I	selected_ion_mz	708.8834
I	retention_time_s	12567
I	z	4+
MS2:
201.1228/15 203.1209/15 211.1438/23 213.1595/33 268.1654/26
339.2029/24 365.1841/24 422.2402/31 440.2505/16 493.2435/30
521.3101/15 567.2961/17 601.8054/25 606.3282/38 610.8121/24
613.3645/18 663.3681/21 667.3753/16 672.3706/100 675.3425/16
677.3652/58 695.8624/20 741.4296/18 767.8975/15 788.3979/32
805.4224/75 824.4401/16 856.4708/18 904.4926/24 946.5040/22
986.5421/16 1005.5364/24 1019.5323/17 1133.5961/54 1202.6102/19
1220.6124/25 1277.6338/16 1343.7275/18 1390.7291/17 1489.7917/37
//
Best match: VLN(+0.98)GLKETYNSLGVPIGATVQAIQAM(+15.99)K (prob. 0.90)
Modified residues: deamidation on N3 and oxidation on M26; Elemental formula: C125H210N32O40S; Monoisotopic mass: 2831.5103 Da; Precursor error: -2.0 ppm; Intensity explained: 83%; Bond coverage: 14 of 26; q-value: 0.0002; Order not fixed by the main ion series: V1-L2, N3-T8, L12-G13, P15-A18, A25-K27
Annotation:
- 365.18: y3
- 493.24: y4
- 606.33: y5
- 677.37: y6
- 805.42: y7
- 904.49: y8
- 1005.54: y9
- 1343.73: y13
- 672.37: y13^2
- 213.16: b2
- 856.47: b8
- 1019.53: b9
- 1133.60: b10
- 567.30: b10^2
- 1220.61: b11
- 610.81: b11^2
- 1390.73: b13
- 695.86: b13^2
- 1489.79: b14
- 613.36: y6-CH4SO
- 741.43: y7-CH4SO
- 788.40: y7-NH3
- 663.37: y13-H2O^2
- 1202.61: b11-H2O
- 601.81: b11-H2O^2
- 201.12: int. SL
- 211.14: int. PI
- 268.17: int. PIG
- 339.20: int. PIGA
- 440.25: int. PIGAT

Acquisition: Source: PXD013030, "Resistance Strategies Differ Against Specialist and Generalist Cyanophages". The sample: organism: Synechococcus; treatment: uninfected. The enzyme used for digestion was trypsin. Note that the data were acquired on Q Exactive with HCD fragmentation.